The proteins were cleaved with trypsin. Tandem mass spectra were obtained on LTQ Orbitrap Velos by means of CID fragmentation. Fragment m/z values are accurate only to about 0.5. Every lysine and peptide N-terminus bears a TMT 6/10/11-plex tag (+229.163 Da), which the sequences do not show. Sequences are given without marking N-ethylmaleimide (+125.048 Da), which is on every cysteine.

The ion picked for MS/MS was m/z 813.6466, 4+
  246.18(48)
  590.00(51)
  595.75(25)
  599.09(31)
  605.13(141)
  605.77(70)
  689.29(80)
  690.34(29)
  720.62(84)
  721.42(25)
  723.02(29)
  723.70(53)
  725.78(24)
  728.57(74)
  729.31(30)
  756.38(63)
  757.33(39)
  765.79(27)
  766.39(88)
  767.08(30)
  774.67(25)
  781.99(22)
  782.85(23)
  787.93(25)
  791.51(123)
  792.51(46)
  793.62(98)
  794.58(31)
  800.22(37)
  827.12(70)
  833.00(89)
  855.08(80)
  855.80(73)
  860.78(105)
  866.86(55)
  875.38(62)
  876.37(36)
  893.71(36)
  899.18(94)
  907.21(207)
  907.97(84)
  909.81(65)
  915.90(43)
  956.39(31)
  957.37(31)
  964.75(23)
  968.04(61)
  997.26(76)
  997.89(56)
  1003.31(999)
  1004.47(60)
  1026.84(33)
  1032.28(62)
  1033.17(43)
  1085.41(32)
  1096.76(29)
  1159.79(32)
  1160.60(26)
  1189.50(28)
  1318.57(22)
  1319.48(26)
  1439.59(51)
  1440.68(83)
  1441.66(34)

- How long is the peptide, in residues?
  Residue count: 24.

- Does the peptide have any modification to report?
  Negative.

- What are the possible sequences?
  NTEDGEGQEEHKPQEETVTFFDAR
Estimated probability: 99%

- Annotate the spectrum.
  907.21 b12 2+ | 605.13 b12 3+ | 860.78 b19-H2O 3+ or b19-NH3 3+ | 899.18 y13 2+ | 833.00 b18 3+ | 766.39 b16 3+ | 720.62 y12 2+ | 689.29 b4 | 756.38 y6 | 875.38 b6 | 1439.59 y12 | 246.18 y2 | 757.33 y6 M+1 | 876.37 b6 M+1 | 956.39 y8 | 729.31 b5-NH3 | 1096.76 y16 2+ | 690.34 b4 M+1 | 1189.50 b9 | 1318.57 b10